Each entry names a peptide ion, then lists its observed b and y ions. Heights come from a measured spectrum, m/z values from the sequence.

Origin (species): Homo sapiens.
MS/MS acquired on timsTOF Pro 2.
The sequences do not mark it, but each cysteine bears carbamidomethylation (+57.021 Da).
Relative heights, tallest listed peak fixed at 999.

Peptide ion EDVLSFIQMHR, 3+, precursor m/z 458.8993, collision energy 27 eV
245.077 447 b2
342.684 622 y5^2
344.145 357 b3
416.218 632 y6^2
443.218 427 y3
459.734 942 y7^2
516.276 996 y8^2
571.277 538 y4
684.361 999 y5
804.414 323 b7
831.429 400 y6
918.461 434 y7
1031.546 101 y8

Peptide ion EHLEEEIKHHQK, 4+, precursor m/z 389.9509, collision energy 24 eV
380.193 999 b3
412.230 500 y3
460.259 247 y7^2
509.235 488 b4
524.780 382 y8^2
549.289 905 y4
677.384 658 y5
767.321 141 b6

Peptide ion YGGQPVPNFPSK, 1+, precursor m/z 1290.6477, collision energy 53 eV
331.198 610 y3
478.266 825 y4
602.293 664 b6
689.362 570 y6
885.483 872 y8
960.457 999 b9
1070.563 503 y10

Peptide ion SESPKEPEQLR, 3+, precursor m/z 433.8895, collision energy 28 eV
288.203 142 y2
416.262 394 y3
450.251 431 y7^2
498.777 297 y8^2
542.293 399 y9^2
545.304 260 y4
642.357 999 y5
658.304 273 b6
771.400 343 y6
899.495 249 y7

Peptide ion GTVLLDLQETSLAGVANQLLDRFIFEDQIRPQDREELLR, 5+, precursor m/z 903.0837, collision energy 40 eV
258.145 999 b3
371.229 563 b4
408.240 457 y6^2
484.313 498 b5
599.340 745 b6
712.424 759 b7
776.931 488 y12^2
815.473 402 y6
840.483 333 b8
969.525 453 b9
1029.042 841 y16^2
1058.559 419 y8
1398.747 488 b14

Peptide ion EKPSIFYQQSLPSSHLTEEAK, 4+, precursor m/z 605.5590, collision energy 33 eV
258.145 179 b2
347.193 202 y3
442.230 396 b4
476.235 173 y4
497.256 453 b8^2
501.249 490 y9^2
549.775 999 y10^2
555.314 338 b5
577.283 346 y5
606.317 550 y11^2
649.833 126 y12^2
690.367 243 y6
702.382 408 b6
713.862 196 y13^2
777.892 251 y14^2
827.426 192 y7
865.431 58 b15^2
865.445 144 b7
993.504 243 b8
1001.490 173 y9
1081.542 198 y19^2
1098.543 144 y10
1101.539 161 b19^2
1298.659 91 y12

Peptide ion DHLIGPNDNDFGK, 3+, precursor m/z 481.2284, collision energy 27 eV
253.093 999 b2
366.177 596 b3
466.230 596 y4
479.261 927 b4
536.283 552 b5
580.273 679 y5
695.299 386 y6
809.342 668 y7

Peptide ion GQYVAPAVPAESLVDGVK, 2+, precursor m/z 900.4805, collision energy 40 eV
349.151 886 b3
448.219 758 b4
519.256 850 b5
616.309 737 b6
687.346 999 b7
717.414 503 y7
786.414 631 b8
1014.547 581 y10
1281.705 694 y13

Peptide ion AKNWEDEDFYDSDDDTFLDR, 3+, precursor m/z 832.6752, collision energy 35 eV
403.230 880 y3
629.304 512 b5
651.346 649 y5
707.283 824 b11^2
744.331 949 b6
754.812 999 y12^2
996.427 824 y8
1083.459 431 y9
1198.486 493 y10

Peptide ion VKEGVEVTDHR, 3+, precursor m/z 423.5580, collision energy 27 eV
312.178 663 y2
357.213 675 b3
414.235 521 b4
427.205 569 y3
428.220 715 y7^2
456.730 999 y8^2
513.303 628 b5
521.252 675 y9^2
528.253 908 y4
585.299 407 y10^2
627.321 517 y5
642.346 391 b6
756.363 407 y6
912.453 351 y8
1041.496 237 y9